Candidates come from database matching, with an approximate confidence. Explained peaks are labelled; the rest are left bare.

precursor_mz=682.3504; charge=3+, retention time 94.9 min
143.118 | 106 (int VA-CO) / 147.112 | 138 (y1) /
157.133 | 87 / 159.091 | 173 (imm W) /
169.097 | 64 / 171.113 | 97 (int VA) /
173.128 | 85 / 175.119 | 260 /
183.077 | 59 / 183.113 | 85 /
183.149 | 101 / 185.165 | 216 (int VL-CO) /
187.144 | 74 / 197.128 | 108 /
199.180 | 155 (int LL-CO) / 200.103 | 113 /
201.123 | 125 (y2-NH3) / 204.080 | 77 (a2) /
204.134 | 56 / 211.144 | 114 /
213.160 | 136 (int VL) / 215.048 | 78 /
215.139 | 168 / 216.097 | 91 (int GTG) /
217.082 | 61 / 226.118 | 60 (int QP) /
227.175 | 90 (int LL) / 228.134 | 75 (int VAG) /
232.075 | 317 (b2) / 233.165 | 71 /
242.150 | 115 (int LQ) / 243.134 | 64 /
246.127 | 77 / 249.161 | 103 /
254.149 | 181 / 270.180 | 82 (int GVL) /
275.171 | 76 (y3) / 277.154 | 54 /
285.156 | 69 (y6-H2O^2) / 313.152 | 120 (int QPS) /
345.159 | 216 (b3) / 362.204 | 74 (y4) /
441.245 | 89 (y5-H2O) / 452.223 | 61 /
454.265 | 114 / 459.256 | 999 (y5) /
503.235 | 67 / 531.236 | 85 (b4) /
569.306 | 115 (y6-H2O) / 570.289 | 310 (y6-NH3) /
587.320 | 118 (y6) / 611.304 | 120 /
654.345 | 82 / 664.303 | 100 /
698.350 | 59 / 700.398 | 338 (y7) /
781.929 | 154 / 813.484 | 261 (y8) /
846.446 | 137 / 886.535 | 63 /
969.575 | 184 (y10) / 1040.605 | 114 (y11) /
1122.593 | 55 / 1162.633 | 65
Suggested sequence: AC[Carbamidomethyl]LWGTGC[Carbamidomethyl]VAGVLLQPSGAK (confidence 0.99)
Modifications: carbamidomethylation on C2 and carbamidomethylation on C8; Error: +2.9 ppm; From protein: Epiplakin (EPPK1, P58107); Species: Homo sapiens; Neutral mass: 2044.029 Da; Order not fixed by the main ion series: A1-C2, G5-V9, G11-V12, G18-A19

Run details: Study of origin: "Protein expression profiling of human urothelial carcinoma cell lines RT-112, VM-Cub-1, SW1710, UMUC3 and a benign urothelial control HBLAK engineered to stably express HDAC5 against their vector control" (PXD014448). Derived from Homo sapiens. Conditions of this sample: strain: RT-112; material: cultured cells; genotype: empty vector control; health: urothelial carcinoma; medium: DMEM GlutaMAX with 10% fetal calf serum. Digestion: trypsin. The measurements used Q Exactive as the mass spectrometer and HCD for fragmentation.